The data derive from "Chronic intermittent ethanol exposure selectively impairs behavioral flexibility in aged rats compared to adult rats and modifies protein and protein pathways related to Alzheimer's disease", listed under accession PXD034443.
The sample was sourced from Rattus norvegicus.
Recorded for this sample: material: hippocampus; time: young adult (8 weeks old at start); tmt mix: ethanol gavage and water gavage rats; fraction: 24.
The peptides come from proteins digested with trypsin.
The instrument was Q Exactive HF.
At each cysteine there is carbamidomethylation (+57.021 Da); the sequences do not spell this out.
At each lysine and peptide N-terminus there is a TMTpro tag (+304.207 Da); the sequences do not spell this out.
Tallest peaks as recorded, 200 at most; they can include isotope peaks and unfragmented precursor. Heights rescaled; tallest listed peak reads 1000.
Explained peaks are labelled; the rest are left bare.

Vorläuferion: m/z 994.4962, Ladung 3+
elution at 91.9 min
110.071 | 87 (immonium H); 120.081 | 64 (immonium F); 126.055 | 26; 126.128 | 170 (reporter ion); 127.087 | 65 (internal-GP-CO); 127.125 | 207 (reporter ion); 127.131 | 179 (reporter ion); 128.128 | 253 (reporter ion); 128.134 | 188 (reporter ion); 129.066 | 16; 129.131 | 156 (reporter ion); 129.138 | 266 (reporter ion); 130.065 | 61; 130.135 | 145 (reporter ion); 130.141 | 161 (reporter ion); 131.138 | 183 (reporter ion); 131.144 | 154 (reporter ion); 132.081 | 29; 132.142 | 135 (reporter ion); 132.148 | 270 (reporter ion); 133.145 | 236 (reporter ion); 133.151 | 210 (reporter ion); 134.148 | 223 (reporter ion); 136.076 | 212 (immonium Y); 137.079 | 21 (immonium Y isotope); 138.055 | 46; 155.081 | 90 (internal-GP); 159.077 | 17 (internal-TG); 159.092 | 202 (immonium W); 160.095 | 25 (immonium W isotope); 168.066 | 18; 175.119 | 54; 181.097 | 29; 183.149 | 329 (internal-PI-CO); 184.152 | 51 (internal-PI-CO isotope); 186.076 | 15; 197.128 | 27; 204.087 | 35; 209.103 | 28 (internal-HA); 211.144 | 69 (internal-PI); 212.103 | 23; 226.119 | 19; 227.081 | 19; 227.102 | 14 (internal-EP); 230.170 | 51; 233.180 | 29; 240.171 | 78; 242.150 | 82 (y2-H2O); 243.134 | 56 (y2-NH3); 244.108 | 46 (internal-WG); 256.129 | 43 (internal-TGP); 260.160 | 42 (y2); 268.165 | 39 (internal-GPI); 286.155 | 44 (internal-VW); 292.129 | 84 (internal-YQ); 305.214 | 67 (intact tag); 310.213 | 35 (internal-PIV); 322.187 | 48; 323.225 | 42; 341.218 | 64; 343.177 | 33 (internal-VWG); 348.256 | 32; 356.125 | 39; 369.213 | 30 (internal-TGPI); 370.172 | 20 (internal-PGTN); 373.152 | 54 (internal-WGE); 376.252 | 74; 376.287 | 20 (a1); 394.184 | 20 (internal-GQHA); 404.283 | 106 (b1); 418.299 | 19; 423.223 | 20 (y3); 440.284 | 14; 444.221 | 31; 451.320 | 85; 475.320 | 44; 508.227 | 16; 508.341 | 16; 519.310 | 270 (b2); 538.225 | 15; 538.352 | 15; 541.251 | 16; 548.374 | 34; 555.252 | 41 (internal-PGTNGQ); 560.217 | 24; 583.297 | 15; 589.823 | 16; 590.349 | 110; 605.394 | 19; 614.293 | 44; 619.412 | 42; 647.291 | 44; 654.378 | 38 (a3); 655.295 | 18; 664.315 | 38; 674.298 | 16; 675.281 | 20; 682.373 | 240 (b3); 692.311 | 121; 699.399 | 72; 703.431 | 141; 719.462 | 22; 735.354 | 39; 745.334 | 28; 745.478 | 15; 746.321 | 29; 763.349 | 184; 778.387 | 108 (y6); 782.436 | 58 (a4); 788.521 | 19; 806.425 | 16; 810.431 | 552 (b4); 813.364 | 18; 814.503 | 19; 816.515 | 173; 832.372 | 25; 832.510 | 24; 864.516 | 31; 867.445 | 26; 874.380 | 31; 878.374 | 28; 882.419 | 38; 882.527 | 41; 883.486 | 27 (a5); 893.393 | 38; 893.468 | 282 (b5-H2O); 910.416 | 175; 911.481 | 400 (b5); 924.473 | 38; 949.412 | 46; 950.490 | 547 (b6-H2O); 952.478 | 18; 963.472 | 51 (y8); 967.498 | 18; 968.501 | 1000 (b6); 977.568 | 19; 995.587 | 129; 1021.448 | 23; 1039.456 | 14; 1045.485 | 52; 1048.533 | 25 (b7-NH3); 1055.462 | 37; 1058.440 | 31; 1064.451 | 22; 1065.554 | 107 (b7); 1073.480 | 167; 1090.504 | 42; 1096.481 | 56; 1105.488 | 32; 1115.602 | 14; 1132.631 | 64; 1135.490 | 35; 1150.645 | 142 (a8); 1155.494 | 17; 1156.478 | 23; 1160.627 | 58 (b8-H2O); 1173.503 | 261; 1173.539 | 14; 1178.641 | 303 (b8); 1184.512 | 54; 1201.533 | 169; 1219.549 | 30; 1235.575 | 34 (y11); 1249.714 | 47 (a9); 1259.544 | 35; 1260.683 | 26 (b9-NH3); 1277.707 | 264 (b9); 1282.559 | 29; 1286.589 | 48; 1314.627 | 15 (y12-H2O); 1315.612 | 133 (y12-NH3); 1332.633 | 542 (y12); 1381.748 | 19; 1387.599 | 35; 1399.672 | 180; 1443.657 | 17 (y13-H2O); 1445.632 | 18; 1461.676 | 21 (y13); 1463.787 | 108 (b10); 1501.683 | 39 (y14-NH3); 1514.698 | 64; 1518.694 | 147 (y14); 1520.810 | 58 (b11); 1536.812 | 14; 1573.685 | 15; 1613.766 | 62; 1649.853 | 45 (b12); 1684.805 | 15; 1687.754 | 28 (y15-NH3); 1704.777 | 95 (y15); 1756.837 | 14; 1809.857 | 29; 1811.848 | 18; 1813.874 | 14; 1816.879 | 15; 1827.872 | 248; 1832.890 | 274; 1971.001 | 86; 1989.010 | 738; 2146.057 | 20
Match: VDYQTGPIVWGEPGTNGQHAFYQL
Confidence: near certain
Not ruled out: nothing close
Modifications: only the fixed ones
Molecular formula: C131[13C]7H198N32[15N]2O40
Precursor mass error: -0.4 ppm
Share of listed intensity explained: 64%
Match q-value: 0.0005
Protein match: Glucose-6-phosphate isomerase (Gpi, Q6P6V0)
Cleavage: one end was not made by the enzyme